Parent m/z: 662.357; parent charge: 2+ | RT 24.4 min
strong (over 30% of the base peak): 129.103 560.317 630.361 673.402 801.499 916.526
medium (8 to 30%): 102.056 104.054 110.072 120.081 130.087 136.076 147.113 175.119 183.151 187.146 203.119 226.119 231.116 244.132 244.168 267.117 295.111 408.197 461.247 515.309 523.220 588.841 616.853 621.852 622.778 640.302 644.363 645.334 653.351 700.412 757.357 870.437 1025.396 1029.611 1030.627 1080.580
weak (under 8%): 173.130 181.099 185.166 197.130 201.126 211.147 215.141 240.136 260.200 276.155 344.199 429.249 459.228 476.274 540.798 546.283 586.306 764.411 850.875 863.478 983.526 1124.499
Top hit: M(+15.99)FLDKIVSAQR (prob. 90%)
Calculated mass: 1322.7017 Da | Bond coverage: 8 of 10 | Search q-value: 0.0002 | Residues whose order the peaks leave open: S8-Q10
Fragment assignments:
175.119: y1 +R
461.247: y4 +SAQ
560.317: y5 +V
673.402: y6 +I
801.499: y7 +K
916.526: y8 +D
1029.611: y9 +L
515.309: y9²⁺
588.841: y10²⁺ +F
295.111: b2 +M(+15.99)F
408.197: b3 +L
523.220: b4 +D
764.411: b6 +KI
863.478: b7 +V
231.116: b2-CH4SO
344.199: b3-CH4SO
459.228: b4-CH4SO
267.117: a2
630.361: precursor-CH4SO²⁺
653.351: precursor-H2O²⁺
244.132: int. DK
104.054: immonium M
120.081: immonium F

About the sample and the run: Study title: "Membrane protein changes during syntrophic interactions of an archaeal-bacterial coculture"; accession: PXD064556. Species listed for the study: Nitratidesulfovibrio vulgaris str. Hildenborough and Methanococcus maripaludis S2. Experimental condition: treatment: monoculture; material: whole cells; medium: CCMA medium, anaerobic, 37 °C; time: stationary phase. Protease for the digest: trypsin. Fragment spectra were generated by HCD and measured on Orbitrap Exploris 480.